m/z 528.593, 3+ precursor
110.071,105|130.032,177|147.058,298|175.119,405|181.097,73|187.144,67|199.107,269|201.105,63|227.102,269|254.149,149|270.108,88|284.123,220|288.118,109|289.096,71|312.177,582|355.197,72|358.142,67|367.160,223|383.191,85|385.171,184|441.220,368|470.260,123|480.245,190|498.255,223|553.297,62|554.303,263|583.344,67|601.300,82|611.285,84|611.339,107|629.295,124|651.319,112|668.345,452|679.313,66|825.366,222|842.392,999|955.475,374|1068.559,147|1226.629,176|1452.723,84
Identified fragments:
- y1, 175.119
- y2, 312.177
- y3, 441.220
- y4, 554.303
- y5, 668.345
- y6, 842.392
- y7, 955.475
- y8, 1068.559
- y10, 1226.629
- y12, 1452.723
- b3, 358.142
- b6, 629.295
- y5-NH3, 651.319
- y6-NH3, 825.366
- b6-H2O, 611.285
- a2, 201.105
- a6, 601.300
- internal-PE-CO, 199.107
- internal-PE, 227.102
- internal-EGT-H2O, 270.108
- internal-PEG, 284.123
- internal-EGT, 288.118
- internal-C(+71.04)N, 289.096
- internal-PEGT, 385.171
- internal-PEGTL, 498.255
- internal-PEGTLI, 611.339
- H immonium, 110.071
Peptide call: MPEGTLIC(+71.04)NLEHR
Confidence: 0.90
Monoisotopic mass: 1582.7596 Da
Intensity explained: 79%
Cleavages seen: 10 of 12
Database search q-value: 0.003
Protein's organism: Plasmodium falciparum
Observed mass: 1582.757 Da
Residues whose order the peaks leave open: P2-E3, G4-T5

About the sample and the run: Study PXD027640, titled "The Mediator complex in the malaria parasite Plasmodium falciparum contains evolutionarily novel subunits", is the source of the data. The sample comes from Plasmodium falciparum 3D7. The study asks whether Plasmodium falciparum has a Mediator complex. It identifies interaction partners of the conserved Mediator subunit PfMed31 by co-immunoprecipitation of HA-tagged PfMed31 from parasites, followed by mass spectrometry. Only one pull-down run is deposited. Recorded for this sample: strain: 3D7; genotype: PfMed31 HA-tagged; treatment: bait: PfMed31-HA. Proteolysis: trypsin. Acquisition was done on Q Exactive.